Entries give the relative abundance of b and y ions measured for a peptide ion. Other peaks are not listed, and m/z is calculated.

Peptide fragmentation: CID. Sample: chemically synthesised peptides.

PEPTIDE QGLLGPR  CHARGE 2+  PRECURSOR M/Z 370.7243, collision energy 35
175.119,1% [y1]; 186.087,2% [b2]; 221.642,1% [y4++]; 272.172,9% [y2]; 278.184,3% [y5++]
299.171,9% [b3]; 306.695,1% [y6++]; 329.193,100% [y3]; 412.255,4% [b4]; 442.277,19% [y4]
469.277,1% [b5]; 555.361,3% [y5]; 566.330,1% [b6]; 612.383,2% [y6]

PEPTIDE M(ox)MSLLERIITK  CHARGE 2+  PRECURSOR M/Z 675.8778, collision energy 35
248.160,40% [y2]; 279.083,18% [b2]; 361.245,10% [y3]; 366.115,8% [b3]; 380.240,2% [y6++]
439.217,15% [b7++]; 474.329,10% [y4]; 479.199,4% [b4]; 493.324,4% [y8++]; 495.759,12% [b8++]
536.840,26% [y9++]; 552.301,7% [b9++]; 592.283,5% [b5]; 602.360,14% [y10++]; 602.825,14% [b10++]
630.430,95% [y5]; 721.326,7% [b6]; 759.472,33% [y6]; 872.556,37% [y7]; 877.427,16% [b7]
985.640,22% [y8]; 990.511,30% [b8]; 1072.672,35% [y9]; 1103.595,100% [b9]; 1203.713,5% [y10]
1204.643,34% [b10]

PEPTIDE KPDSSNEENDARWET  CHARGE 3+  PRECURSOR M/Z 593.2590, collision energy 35
171.095,1% [b3++]; 226.155,1% [b2]; 249.108,1% [y2]; 258.127,1% [b5++]; 315.148,1% [b6++]
331.666,1% [y5++]; 341.182,1% [b3]; 379.669,3% [b7++]; 389.180,1% [y6++]; 428.214,1% [b4]
435.187,6% [y3]; 444.191,9% [b8++]; 446.201,3% [y7++]; 501.212,10% [b9++]; 510.723,3% [y8++]
515.246,2% [b5]; 558.726,8% [b10++]; 575.244,6% [y9++]; 594.244,1% [b11++]; 629.289,2% [b6]
632.265,1% [y10++]; 662.326,6% [y5]; 672.295,19% [b12++]; 719.297,1% [y12++]; 758.332,5% [b7]
765.334,18% [b13++]; 777.353,4% [y6]; 825.337,1% [y14++]; 829.856,100% [b14++]; 887.374,5% [b8]
891.396,4% [y7]; 1001.417,1% [b9]; 1020.438,1% [y8]; 1116.444,1% [b10]; 1149.481,1% [y9]
1187.481,1% [b11]

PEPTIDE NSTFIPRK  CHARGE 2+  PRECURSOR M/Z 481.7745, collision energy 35
147.113,1% [y1]; 202.082,22% [b2]; 257.179,1% [y4++]; 303.130,7% [b3]; 303.214,7% [y2]
330.713,4% [y5++]; 381.237,66% [y6++]; 400.267,82% [y3]; 408.722,1% [b7++]; 424.753,41% [y7++]
450.198,9% [b4]; 513.351,52% [y4]; 563.282,7% [b5]; 660.335,100% [b6]; 660.419,100% [y5]
761.467,49% [y6]; 816.436,5% [b7]; 848.499,2% [y7]